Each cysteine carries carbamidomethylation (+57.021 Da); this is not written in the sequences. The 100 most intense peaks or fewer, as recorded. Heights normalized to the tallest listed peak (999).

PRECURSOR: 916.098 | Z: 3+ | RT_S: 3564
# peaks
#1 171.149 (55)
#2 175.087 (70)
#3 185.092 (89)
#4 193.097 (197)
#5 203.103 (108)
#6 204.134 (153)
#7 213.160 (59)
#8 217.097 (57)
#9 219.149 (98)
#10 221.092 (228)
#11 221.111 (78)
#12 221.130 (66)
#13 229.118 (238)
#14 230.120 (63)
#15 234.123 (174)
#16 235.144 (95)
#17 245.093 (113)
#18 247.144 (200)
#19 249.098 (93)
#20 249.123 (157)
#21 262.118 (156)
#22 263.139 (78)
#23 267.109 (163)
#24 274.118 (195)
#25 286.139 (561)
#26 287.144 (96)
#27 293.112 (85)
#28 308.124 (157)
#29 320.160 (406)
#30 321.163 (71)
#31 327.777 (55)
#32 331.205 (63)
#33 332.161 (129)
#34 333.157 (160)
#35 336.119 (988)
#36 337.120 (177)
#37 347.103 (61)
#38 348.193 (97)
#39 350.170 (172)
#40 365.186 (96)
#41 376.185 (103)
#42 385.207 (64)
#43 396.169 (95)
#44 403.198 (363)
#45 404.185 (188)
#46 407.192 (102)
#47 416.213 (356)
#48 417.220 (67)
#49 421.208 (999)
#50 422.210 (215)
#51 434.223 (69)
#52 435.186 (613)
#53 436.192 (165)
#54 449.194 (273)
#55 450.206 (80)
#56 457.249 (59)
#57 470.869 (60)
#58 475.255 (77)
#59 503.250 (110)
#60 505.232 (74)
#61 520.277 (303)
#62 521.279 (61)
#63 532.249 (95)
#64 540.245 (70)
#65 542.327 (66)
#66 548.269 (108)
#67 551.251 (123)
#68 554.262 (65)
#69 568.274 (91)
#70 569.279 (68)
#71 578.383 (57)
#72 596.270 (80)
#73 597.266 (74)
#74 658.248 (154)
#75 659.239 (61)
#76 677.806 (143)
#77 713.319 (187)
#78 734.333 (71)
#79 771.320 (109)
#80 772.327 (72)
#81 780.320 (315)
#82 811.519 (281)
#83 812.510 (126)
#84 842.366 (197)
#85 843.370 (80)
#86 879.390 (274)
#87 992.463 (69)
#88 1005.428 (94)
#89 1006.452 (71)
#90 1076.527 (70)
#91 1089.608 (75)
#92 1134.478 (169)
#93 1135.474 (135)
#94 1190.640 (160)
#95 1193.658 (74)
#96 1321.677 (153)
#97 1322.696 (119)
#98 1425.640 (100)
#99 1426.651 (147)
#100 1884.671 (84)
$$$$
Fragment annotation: y5 (542.327) | y7 (811.519) | y9 (1089.608) | y10 (1190.640) | y11 (1321.677) | b2 (267.109) | b5 (658.248) | b6 (771.320) | b7 (842.366) | b8 (1005.428) | b9 (1134.478) | b2-H2O (249.098) | b3-H2O (396.169) | b6 iso1 (772.327) | b7 iso1 (843.370) | b9 iso1 (1135.474)
Assignment: HEFDELAYEYQMTYDIRPVAQK, probability 0.90
Mods: none
Share of listed intensity explained: 14%
Bonds covered: 11 of 21
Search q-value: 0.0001
Protein match: Formyltetrahydrofolate deformylase (MMYC01_203335, A0A175W9U7)
Neutral mass: 2745.272 Da
Stretches of unproven order: H1-E2, F3-E5, Y10-Q11, Y14-D15, I16-R17, P18-K22

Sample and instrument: This sample is of Madurella mycetomatis origin. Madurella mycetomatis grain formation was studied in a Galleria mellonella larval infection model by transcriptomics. Conditions of this sample: strain: MM55; material: mycelia; treatment: iron limitation; time: 7 days; medium: iron-deplete yeast nitrogen base with glucose and glutamine, pH 6.5; extract: SDS lysate, FASP tryptic digest. Digestion of the proteins employed trypsin. The measurements used Q Exactive as the mass spectrometer and HCD for fragmentation.